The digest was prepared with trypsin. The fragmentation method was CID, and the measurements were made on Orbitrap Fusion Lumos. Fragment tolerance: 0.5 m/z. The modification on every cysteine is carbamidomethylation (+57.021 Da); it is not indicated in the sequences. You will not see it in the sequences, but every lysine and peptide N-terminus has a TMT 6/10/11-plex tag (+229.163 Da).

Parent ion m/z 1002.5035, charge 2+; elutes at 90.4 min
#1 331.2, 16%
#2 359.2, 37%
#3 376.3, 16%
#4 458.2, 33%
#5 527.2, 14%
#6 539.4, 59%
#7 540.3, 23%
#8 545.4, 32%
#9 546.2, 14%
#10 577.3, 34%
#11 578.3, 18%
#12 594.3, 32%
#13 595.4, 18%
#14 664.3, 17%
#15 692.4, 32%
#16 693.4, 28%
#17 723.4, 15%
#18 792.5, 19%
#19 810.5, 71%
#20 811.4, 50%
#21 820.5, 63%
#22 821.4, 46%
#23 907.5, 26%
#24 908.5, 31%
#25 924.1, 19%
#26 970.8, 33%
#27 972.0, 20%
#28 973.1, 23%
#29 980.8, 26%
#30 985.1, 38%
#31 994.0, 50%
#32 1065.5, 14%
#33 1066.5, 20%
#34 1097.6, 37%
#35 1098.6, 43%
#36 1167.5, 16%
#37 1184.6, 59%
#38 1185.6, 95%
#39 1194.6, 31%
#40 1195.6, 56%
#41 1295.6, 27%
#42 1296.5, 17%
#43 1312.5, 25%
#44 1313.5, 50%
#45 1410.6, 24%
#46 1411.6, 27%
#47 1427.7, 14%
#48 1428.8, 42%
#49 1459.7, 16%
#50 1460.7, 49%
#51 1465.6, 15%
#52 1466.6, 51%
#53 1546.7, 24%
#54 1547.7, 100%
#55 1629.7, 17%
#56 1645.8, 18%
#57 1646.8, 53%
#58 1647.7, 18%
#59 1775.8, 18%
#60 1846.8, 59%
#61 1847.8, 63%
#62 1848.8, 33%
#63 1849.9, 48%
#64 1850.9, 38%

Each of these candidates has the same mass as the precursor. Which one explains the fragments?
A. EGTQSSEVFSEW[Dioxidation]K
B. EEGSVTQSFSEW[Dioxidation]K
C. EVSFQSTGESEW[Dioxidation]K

Answer: C

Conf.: 90%
Assignments:
mz,ion
376.3,y1 +K
594.3,y2 +W[Dioxidation]
723.4,y3 +E
810.5,y4 +S
1097.6,y7 +TGE
1184.6,y8 +S
1312.5,y9 +Q
1459.7,y10 +F
1546.7,y11 +S
1645.8,y12 +V
359.2,b1 +E
458.2,b2 +V
545.4,b3 +S
692.4,b4 +F
820.5,b5 +Q
907.5,b6 +S
1065.5,b8 +TG
1194.6,b9 +E
1410.6,b11 +SE
577.3,y2-17
1167.5,y8-17
1295.6,y9-17
527.2,b3-18
331.2,a1
664.3,a4
792.5,a5 or y4-18
546.2,b3 M+1
1296.5,y9-17 M+1